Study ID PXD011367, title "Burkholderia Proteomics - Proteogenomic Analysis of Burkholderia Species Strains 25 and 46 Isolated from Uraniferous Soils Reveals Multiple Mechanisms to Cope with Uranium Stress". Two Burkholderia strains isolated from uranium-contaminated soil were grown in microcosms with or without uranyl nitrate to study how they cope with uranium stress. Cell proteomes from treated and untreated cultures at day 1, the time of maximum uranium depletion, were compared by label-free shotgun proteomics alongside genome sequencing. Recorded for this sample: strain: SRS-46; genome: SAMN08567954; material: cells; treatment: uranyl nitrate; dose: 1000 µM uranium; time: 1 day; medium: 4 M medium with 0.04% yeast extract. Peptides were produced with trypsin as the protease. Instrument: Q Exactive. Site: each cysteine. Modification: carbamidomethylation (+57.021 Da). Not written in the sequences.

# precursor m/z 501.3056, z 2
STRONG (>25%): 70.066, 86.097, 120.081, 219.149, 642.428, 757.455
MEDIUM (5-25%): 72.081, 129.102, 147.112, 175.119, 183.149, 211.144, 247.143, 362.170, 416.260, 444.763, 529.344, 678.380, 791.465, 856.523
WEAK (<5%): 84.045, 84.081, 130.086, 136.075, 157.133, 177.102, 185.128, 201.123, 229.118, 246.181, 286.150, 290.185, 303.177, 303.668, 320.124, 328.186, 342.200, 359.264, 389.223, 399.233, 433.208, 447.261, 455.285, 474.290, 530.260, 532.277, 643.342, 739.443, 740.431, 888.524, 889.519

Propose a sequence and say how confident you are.
LPIGFDLVK [99%]

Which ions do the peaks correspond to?
immonium F 120.081 | immonium L/I 86.097 | immonium P 70.066 | immonium V 72.081 | a2+ 183.149 | y6+ 678.380 | y8++ 444.763 | b2+ 211.144 | y7+ 791.465 | y1+ 147.112 | y1-H2O+ 129.102 | y1-NH3+ 130.086 | immonium K-NH3 84.081 | DL internal 229.118 | IGFD internal 433.208 | y8+ 888.524 | b6+ 643.342 | DL-CO internal 201.123 | PIGFD internal 530.260 | y2+ 246.181 | y3+ 359.264 | GFD internal 320.124 | DLV internal 328.186 | y4+ 474.290
Probably mixed in: FVDLLLQR, charge 2, m/z 502.30; its peaks: y1+ 175.119 | b2+ 247.143 | y2+ 303.177 | b3+ 362.170 | y3+ 416.260 | y4+ 529.344 | y5+ 642.428 | y6+ 757.455 | y7+ 856.523